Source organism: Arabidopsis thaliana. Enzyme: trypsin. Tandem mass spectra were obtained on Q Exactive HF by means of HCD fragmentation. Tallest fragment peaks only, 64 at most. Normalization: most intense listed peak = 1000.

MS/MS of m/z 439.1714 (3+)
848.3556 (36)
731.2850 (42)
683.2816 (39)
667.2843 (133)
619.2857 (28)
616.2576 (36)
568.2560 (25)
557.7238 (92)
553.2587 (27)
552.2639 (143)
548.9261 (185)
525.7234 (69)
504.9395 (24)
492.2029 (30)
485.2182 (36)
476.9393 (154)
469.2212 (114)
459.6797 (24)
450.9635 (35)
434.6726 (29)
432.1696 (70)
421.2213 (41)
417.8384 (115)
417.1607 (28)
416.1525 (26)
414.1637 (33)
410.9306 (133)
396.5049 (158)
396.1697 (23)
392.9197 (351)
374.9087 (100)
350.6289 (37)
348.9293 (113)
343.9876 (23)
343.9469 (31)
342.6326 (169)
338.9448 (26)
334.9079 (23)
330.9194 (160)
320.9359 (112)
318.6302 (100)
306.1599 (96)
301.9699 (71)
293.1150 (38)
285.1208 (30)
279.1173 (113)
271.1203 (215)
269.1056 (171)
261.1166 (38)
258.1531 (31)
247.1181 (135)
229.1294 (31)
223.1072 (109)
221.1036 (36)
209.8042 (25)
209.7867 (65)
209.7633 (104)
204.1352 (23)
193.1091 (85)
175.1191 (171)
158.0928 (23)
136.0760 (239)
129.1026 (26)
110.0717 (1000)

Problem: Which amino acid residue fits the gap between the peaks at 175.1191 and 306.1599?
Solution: The observed gap, 131.0408, agrees with the residue mass of methionine (M), 131.0405.

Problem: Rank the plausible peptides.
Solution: HM[+15.9949]YHDM[+15.9949]YMR, high, 85%; or HMYH[+15.9949]DM[+15.9949]YMR, very low, 5%
Too few site-determining ions to place the modification firmly.

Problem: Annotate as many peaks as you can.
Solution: immonium H (110.0717) | immonium Y (136.0760) | y1-NH3 (158.0928) | y1 (175.1191) | b2-CH4SO (221.1036) | b4++ (293.1150) | y2 (306.1599) | b5++ (350.6289) | parent-CH4SO+++ (417.8384) | y6++ (434.6726) | y3 (469.2212) | y4-CH4SO (552.2639) | y4 (616.2576) | y5-CH4SO (667.2843) | y5 (731.2850)

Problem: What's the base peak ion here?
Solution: m/z 110.0717 is assigned as immonium H, that is, the immonium ion of histidine.

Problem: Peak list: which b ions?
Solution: b4 and b5.

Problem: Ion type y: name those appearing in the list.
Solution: y1, y2, y3, y4, y5 and y6.